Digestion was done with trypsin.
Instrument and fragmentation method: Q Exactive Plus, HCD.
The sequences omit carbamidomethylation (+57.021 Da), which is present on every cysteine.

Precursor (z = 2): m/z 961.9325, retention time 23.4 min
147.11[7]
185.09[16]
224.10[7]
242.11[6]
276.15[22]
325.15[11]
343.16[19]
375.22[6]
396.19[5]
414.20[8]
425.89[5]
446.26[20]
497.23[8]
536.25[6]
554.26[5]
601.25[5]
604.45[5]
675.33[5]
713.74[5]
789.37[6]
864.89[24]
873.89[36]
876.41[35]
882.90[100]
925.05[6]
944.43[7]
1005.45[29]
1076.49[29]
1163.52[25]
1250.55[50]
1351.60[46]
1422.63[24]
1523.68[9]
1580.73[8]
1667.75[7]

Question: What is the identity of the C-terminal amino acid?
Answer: Lysine [K].

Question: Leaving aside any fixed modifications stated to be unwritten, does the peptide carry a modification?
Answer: Negative.

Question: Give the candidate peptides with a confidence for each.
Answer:
1. SAPSGTATSSAESNNDAVEK [99%]

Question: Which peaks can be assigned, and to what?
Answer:
y(1)	147.11
int PS	185.09
int PSG-H2O	224.10
int PSG	242.11
y(2)	276.15
b(4)-H2O	325.15
b(4)	343.16
y(3)	375.22
int PSGTA	414.20
y(4)	446.26
b(7)-H2O	554.26
y(6)	675.33
y(7)	789.37
y(18)-H2O 2+	873.89
y(8)	876.41
y(18) 2+	882.90
y(9)	1005.45
y(10)	1076.49
y(11)	1163.52
y(12)	1250.55
y(13)	1351.60
y(14)	1422.63
y(15)	1523.68
y(17)	1667.75

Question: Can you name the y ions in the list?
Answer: y1, y2, y3, y4, y6, y7, y8, y9, y10, y11, y12, y13, y14, y15, y17 and y18.

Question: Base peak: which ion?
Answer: m/z 882.90 is y(18) 2+: the last 18 residues (PSGTATSSAESNNDAVEK), charge 2+.

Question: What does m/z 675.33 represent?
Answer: m/z 675.33, ion y(6), the last 6 residues (NDAVEK), charge 1+.